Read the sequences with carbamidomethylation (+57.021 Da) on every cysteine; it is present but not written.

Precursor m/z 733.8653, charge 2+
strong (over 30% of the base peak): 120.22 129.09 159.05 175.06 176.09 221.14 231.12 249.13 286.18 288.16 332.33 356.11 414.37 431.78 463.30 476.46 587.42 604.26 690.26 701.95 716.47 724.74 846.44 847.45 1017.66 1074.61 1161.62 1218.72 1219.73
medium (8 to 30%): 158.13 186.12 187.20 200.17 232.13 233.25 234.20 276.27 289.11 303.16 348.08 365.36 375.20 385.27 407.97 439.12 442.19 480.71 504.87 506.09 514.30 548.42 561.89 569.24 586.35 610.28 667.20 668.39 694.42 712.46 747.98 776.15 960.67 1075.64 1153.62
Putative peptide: FTGSGGNLEQTVTR
ID confidence: almost certain
Other contenders: none
PTMs: none
Chemical formula: C61H99N19O23
Matched intensity: 47%
Bond coverage: 10 of 13
Protein: Ribonuclease E (rne, A0R152)
Protein positions: 700-713
Observed mass: 1465.716 Da
Residues whose order the peaks leave open: F1-T2, L8-E9, T11-V12
Marked peaks: 604.26: y5; 221.14: a2; 1218.72: y12; 175.06: y1; 846.44: y7; 1017.66: y9; 1074.61: y10; 476.46: y4; 231.12: b2-H2O; 847.45: y7 iso1; 1219.73: y12 iso1; 288.16: b3-H2O; 249.13: b2; 724.74: precursor-H2O 2+; 1161.62: y11; 276.27: y2; 480.71: y8 2+; 375.20: y3 or b4-H2O; 586.35: y5-H2O; 158.13: y1-NH3; 1075.64: y10 iso1; 960.67: y8

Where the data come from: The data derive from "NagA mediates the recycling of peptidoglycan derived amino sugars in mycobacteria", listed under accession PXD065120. Origin (species): Mycolicibacterium smegmatis. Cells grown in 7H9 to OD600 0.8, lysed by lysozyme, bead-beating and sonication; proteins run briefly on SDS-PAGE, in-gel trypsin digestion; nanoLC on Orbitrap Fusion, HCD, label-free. Sample details: material: whole cells; medium: Middlebrook 7H9; time: mid-exponential phase (OD600 0.8); genotype: wild type. Proteolysis: trypsin. The instrument used was Orbitrap Fusion. Fragment tolerance: 0.5 m/z.